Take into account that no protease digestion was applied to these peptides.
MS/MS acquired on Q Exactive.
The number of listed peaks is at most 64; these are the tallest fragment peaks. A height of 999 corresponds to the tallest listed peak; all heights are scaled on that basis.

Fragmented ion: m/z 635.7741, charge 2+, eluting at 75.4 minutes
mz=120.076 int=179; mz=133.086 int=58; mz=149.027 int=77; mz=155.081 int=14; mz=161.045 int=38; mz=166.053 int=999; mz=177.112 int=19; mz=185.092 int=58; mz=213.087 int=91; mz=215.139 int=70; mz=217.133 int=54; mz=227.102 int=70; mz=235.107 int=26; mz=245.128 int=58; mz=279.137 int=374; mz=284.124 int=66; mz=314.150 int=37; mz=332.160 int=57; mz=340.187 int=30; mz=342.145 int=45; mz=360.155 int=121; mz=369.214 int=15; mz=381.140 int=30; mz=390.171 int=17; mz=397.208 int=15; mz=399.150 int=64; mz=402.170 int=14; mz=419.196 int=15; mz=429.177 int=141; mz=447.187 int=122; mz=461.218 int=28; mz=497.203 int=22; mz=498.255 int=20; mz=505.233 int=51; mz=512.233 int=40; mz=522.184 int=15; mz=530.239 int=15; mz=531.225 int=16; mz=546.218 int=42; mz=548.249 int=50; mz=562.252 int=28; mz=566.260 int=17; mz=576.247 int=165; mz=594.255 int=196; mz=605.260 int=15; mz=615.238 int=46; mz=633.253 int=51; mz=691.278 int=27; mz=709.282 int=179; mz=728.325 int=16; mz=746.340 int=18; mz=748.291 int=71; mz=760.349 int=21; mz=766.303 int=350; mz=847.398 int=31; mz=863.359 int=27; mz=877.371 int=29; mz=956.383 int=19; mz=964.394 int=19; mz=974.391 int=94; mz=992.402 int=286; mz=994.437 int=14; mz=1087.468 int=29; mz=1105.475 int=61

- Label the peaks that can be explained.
  166.053 [y1 +M[+15.9949]], 279.137 [y2 +I], 505.233 [y4 +PE], 562.252 [y5 +G], 213.087 [b2 +DP], 360.155 [b3 +F], 447.187 [b4 +S], 594.255 [b5 +F], 709.282 [b6 +D], 766.303 [b7 +G], 863.359 [b8 +P], 992.402 [b9 +E], 1105.475 [b10 +I], 215.139 [y2-64], 390.171 [y3-18], 498.255 [y5-64], 760.349 [y7-64], 342.145 [b3-18], 429.177 [b4-18], 576.247 [b5-18], 691.278 [b6-18], 748.291 [b7-18], 974.391 [b9-18], 1087.468 [b10-18], 185.092 [a2], 332.160 [a3], 566.260 [a5], 155.081 [int. GP], 217.133 [int. PF-28], 227.102 [int. PE], 235.107 [int. FS], 245.128 [int. PF], 284.124 [int. GPE], 340.187 [int. PEI], 397.208 [int. GPEI], 399.150 [int. DGPE], 497.203 [int. FSFD]

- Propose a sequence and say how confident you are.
  #1 DPFSFDGPEIM[+15.9949] - 99%

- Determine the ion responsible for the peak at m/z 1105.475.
  The ion b10 accounts for m/z 1105.475: the first 10 residues (DPFSFDGPEI), charge 1+.

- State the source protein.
  Nucleosome assembly protein 1-like 1 (NAP1L1, P55209), residues 243 to 253.

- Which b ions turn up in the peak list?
  b2, b3, b4, b5, b6, b7, b8, b9 and b10.